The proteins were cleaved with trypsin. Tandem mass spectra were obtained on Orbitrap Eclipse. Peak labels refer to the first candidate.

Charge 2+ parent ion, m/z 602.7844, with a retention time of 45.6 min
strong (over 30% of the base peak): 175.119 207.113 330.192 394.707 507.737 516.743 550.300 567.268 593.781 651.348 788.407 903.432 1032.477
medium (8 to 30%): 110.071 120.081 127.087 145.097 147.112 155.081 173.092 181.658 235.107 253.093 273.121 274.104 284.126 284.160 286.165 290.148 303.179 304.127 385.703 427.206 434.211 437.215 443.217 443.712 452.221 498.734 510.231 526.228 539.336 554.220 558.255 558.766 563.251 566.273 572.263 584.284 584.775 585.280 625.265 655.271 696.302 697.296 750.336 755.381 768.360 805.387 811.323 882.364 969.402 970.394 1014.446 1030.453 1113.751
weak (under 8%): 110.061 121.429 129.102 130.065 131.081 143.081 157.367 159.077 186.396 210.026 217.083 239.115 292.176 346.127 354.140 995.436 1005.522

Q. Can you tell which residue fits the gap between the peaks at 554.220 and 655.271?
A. The gap comes to 101.051. The residue that fits is threonine (T), residue mass 101.048.

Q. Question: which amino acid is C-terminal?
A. Arginine (R)

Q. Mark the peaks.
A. imm H (110.071), imm F (120.081), a2 (145.097), b2-H2O (155.081), b2 (173.092), y1 (175.119), int(HT) (239.115), int(DH) (253.093), y2-NH3 (273.121), b3-H2O (284.126), y2 (290.148), int(TED) (346.127), int(DHT) (354.140), y6-H2O++ (385.703), y6++ (394.707), y3 (437.215), y7-H2O++ (443.217), y7-NH3++ (443.712), y7++ (452.221), y8-H2O++ (507.737), y8++ (516.743), a5 (526.228), y4 (550.300), b5 (554.220), y9-H2O++ (558.255), y9++ (567.268), prec-H2O++ (593.781), y5 (651.348), b6 (655.271), b7-H2O (750.336), b7 (768.360), y6 (788.407), y7 (903.432), b9 (1030.453), y8 (1032.477)

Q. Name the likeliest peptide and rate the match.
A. ATEDHTIFDR - 0.99

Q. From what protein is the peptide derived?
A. AP-4-A phosphorylase (Rv2613c, P9WMK9), residues 10 to 19.

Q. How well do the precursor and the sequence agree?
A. theoretical_mz=602.7833; error=+1.9 ppm.